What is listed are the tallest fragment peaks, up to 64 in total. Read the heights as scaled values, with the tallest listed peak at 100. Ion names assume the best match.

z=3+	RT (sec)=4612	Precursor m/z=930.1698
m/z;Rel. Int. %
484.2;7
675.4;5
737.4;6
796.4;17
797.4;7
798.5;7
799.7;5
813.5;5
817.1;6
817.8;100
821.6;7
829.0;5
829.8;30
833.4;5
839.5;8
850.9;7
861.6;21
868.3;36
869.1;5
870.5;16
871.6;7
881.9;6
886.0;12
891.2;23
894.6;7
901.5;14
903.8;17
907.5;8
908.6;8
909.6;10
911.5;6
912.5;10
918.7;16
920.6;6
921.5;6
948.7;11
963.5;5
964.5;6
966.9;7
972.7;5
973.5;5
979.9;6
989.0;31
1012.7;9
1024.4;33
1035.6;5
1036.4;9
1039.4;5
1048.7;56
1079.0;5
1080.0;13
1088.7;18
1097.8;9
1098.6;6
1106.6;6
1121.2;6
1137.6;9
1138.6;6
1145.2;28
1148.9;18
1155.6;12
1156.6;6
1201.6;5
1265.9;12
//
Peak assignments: 870.5 is y8, 1106.6 is y10, 817.8 is y15²⁺, 868.3 is y16²⁺, 903.8 is y17²⁺, 989.0 is y19²⁺, 1024.4 is y20²⁺, 813.5 is b7, 1155.6 is b11, 675.4 is b13²⁺, 484.2 is b4-NH3, 796.4 is b7-NH3, 909.6 is b8-NH3, 1137.6 is b11-H2O, 901.5 is b17-H2O²⁺, 871.6 is y8 isotope, 1156.6 is b11 isotope
Best hit: QMQILQALGATPPVYAHVPMILGPDK (prob. 0.90)
Molecular formula: C127H206N32O34S2
Monoisotopic mass: 2787.4816 Da
Precursor error: +2.2 ppm
Intensity explained: 41%
Backbone bonds with an ion: 8 of 25
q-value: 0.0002
Neutral mass: 2787.488 Da
Order not fixed by the main ion series: Q1-Q6, L8-G9, V14-A16, H17-V18, P19-K26

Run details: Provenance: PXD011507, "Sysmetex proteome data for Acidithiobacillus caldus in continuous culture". Species of origin: Acidithiobacillus caldus. Reference proteome of the acidophilic sulfur-oxidising bacterium Acidithiobacillus caldus grown axenically in continuous culture, part of a biomining project studying planktonic and biofilm cells of single and mixed acidophile cultures on chalcopyrite. Experimental condition: strain: DSM 8584; genome: GCF_000175575.2; setting: axenic continuous culture, 38 °C; medium: Mackintosh basal salt medium with 5 mM potassium tetrathionate, pH 2.0. For digestion, trypsin was used. The mass spectrometer used was LTQ Orbitrap Elite, with CID as the fragmentation method. Expect fragment mass errors of up to 0.5 m/z.